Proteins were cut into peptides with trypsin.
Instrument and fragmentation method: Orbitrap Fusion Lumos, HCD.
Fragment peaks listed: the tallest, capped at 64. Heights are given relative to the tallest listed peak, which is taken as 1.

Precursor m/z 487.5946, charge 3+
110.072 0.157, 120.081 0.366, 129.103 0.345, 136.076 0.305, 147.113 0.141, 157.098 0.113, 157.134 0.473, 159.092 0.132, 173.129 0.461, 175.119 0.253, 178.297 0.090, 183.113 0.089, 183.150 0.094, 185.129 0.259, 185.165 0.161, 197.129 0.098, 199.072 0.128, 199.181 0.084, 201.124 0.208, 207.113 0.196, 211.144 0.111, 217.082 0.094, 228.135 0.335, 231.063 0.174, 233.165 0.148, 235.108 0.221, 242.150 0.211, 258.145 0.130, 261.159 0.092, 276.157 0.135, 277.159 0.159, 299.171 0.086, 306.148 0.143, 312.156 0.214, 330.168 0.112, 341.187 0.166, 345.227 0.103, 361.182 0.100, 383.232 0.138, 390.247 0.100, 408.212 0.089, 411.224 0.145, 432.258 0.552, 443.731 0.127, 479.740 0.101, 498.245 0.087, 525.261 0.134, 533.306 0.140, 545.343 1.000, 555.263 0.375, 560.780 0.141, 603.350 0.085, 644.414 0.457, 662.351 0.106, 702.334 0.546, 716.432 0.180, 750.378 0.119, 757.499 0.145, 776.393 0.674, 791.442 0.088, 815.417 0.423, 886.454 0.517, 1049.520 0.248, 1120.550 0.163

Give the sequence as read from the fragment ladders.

The uncharged mass of the precursor at m/z 487.5946 (3+) is 1459.762 Da.

y series, read from the C-terminus, starting from water plus a proton (19.018):
y1 175.119: +156.101 = R
y 361.182: +186.063 = perhaps W, or A + D, or E + G (order unknown)
y 498.245: +137.063 = H
y 555.263: +57.018 = G
y 702.334: +147.071 = F
y 815.417: +113.083 = L/I
y 886.454: +71.037 = A
y 1049.520: +163.066 = Y
y 1120.550: +71.030 = A
MH+ - last y ion: 340.22 = a gap, left open

b series | from N-terminus | start H+ (1.007):
b2 185.129: +184.122 = perhaps A + L/I (order unknown)
b3 242.150: +57.021 = G

The complement of y 1120.550 lies 99.08 from b 242.150: V

Combined: [184.122]GVAYALFGH[186.063]R. These steps give only the mass of each gap. L = Leu or Ile.

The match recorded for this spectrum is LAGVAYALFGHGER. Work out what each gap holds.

184.122: LA, 184.121 by calculation
186.063: GE, 186.064 by calculation
Peptide mass: 1459.757 Da (calculated).

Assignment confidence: almost certain
Assigned peaks: 175.119 = y1+; 361.182 = y3+; 498.245 = y4+; 555.263 = y5+; 702.334 = y6+; 815.417 = y7+; 408.212 = y7++; 886.454 = y8+; 443.731 = y8++; 1049.520 = y9+; 525.261 = y9++; 1120.550 = y10+; 560.780 = y10++; 185.129 = b2+; 242.150 = b3+; 157.134 = a2+; 228.135 = int. AGV; 299.171 = int. AGVA; 306.148 = int. AYA; 110.072 = imm H; 120.081 = imm F; 136.076 = imm Y
Apparently also in the isolation window: ESLVISGLR, charge 2, m/z 487.29; its peaks: 217.082 = b2+; 330.168 = b3+; 345.227 = y3+; 432.258 = y4+; 545.343 = y5+; 644.414 = y6+; 757.499 = y7+